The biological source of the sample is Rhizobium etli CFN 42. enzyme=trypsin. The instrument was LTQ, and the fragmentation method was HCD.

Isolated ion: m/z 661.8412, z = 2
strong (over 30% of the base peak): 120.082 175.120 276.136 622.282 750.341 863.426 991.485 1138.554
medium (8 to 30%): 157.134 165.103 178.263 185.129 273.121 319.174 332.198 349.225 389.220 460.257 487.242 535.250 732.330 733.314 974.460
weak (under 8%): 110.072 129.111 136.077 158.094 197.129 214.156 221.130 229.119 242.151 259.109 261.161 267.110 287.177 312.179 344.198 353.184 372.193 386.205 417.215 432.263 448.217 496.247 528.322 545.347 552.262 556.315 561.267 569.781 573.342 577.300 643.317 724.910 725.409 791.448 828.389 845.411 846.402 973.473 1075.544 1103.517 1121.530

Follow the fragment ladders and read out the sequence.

The neutral mass of the precursor (m/z 661.8412, 2+) is 1321.668 Da.

The y series is read from the C-terminus and starts from water plus a proton (19.018):
y1 175.120: +156.102 = R
y3 319.174: +144.054 = a mass that would fit G + S
y4 448.217: +129.043 = E
y5 535.250: +87.033 = S
y6 622.282: +87.032 = S
y7 750.341: +128.059 = Q
y8 863.426: +113.085 = L/I
y9 991.485: +128.059 = Q
y10 1138.554: +147.069 = F
Difference between MH+ and the last y ion: 184.12 = a mass that would fit A + L/I

Reading the b ions from the N-terminus, with a proton (1.007) as the start:
b2 185.129: +184.122 = a mass that would fit A + L/I
b3 332.198: +147.069 = F
b4 460.257: +128.059 = Q
b5 573.342: +113.085 = L/I

What the steps support is (184.122 Da)FQLQSSE(144.054 Da)R; they leave the rest open. L is written for L/I.

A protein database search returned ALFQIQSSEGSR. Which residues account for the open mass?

AL weighs 184.121, for the gap of 184.122.
GS weighs 144.053, for the gap of 144.054.
The peptide's calculated mass is 1321.663 Da.

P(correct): 0.99
Peak assignments: 120.08: Imm-F; 157.13: a2; 158.09: y1-NH3; 175.12: y1; 185.13: b2; 214.16: internal QI-CO; 242.15: internal QI; 261.16: internal LF; 276.14: internal FQ; 319.17: y3; 332.20: b3; 389.22: internal LFQ; 432.26: a4; 448.22: y4; 460.26: b4; 487.24: y9-H2O(2+); 496.25: y9(2+); 535.25: y5; 545.35: a5; 556.32: b5-NH3; 561.27: y10-NH3(2+); 569.78: y10(2+); 573.34: b5; 622.28: y6; 732.33: y7-H2O; 733.31: y7-NH3; 750.34: y7; 845.41: y8-H2O; 846.40: y8-NH3; 863.43: y8; 973.47: y9-H2O; 974.46: y9-NH3; 991.49: y9; 1121.53: y10-NH3; 1138.55: y10